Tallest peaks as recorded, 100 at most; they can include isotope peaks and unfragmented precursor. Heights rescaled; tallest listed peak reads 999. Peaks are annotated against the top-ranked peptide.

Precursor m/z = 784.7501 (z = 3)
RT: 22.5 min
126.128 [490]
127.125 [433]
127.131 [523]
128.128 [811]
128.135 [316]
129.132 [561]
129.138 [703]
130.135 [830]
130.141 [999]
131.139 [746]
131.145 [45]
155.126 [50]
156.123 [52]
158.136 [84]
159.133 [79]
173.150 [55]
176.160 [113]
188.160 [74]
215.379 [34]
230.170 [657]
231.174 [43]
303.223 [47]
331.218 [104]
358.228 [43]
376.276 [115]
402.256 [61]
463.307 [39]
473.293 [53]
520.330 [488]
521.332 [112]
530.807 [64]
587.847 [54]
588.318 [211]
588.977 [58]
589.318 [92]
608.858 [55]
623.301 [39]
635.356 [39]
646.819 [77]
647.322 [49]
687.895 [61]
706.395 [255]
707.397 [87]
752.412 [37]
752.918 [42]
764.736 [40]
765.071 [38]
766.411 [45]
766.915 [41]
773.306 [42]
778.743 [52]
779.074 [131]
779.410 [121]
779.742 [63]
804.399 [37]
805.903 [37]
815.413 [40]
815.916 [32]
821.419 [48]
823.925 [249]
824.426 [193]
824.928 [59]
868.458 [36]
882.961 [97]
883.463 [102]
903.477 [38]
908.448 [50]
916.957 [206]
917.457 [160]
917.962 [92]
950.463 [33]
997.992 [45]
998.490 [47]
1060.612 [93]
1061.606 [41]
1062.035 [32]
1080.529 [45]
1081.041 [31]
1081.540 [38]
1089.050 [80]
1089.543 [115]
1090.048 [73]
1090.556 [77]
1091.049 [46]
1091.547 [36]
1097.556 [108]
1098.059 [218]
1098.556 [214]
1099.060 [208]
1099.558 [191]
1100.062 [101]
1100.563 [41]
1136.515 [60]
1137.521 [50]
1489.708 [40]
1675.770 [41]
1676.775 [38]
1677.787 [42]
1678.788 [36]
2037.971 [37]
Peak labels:
376.276 y1
463.307 y2
520.330 y3
635.356 y4
706.395 y5
821.419 y6
950.463 y7
646.819 y10^2+
882.961 y12^2+
331.218 b1
402.256 b2
473.293 b3
588.318 b4
1060.612 b6
530.807 b6^2+
608.858 b7^2+
766.411 b10^2+
823.925 b11^2+
916.957 b13^2+
804.399 y6-NH3
815.413 b11-NH3^2+
908.448 b13-NH3^2+
303.223 a1
778.743 precursor-H2O^3+
779.074 precursor-NH3^3+
230.170 intact tag
126.128 tag reporter
127.125 tag reporter
127.131 tag reporter
128.128 tag reporter
128.135 tag reporter
129.132 tag reporter
129.138 tag reporter
130.135 tag reporter
130.141 tag reporter
131.139 tag reporter
131.145 tag reporter
231.174 intact tag 13C
521.332 y3 13C
589.318 b4 13C
647.322 y10^2+ 13C
707.397 y5 13C
766.915 b10^2+ 13C
779.410 precursor-NH3^3+ 13C
779.742 precursor-NH3^3+ 13C2
815.916 b11-NH3^2+ 13C
824.426 b11^2+ 13C
824.928 b11^2+ 13C2
883.463 y12^2+ 13C
917.457 b13^2+ 13C
917.962 b13^2+ 13C2
1061.606 b6 13C
What it could be:
1) (+229.16)-TAADK(+229.16)DRGEEDADGSK(+229.16) (very strong, 99%)
Elemental formula: C88[13C]12H165N24[15N]3O37
Error: +4.7 ppm
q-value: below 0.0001
Protein: Eukaryotic translation initiation factor 4 gamma 1 (Eif4g1, Q6NZJ6)
Position in protein: 745-760
Observed mass: 2351.228 Da

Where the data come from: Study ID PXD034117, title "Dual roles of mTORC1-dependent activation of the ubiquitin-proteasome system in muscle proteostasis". Source organism: Mus musculus. Sample details: material: skeletal muscle. Enzyme used for proteolysis: trypsin. The spectra were recorded on Q Exactive HF.